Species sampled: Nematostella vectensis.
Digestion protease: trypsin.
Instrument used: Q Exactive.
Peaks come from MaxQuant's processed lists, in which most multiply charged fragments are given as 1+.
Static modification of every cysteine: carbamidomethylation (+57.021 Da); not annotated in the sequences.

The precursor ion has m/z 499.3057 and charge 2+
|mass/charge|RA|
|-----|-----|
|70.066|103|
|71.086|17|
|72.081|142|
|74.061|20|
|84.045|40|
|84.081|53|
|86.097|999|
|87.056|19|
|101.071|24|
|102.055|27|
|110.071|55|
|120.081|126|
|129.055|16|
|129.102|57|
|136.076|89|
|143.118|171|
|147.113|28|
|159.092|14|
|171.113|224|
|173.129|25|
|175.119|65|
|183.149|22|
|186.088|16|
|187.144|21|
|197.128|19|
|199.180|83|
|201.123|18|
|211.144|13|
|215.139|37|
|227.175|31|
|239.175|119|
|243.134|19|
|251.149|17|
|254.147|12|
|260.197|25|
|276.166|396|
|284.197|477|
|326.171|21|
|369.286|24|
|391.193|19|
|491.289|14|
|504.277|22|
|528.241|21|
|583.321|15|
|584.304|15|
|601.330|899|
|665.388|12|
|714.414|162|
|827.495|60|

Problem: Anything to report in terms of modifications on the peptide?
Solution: Modifications to report: none.

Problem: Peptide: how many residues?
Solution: It contains 9 residues.

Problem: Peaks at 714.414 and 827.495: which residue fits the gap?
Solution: The two peaks differ by 113.081; this matches leucine or isoleucine (L/I), residue mass 113.084.

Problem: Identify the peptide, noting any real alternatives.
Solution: GLLLPLDTR - 99%

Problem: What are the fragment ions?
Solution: P immonium 70.066, T immonium 74.061, L/I immonium 86.097, a2 143.118, b2 171.113, y1 175.119, int(LP-CO) 183.149, int(LL-CO) 199.180, int(LP) 211.144, int(LL) 227.175, y2 276.166, b3 284.197, int(PLD) 326.171, y3 391.193, y4 504.277, y5-H2O 583.321, y5-NH3 584.304, y5 601.330, y6 714.414, y7 827.495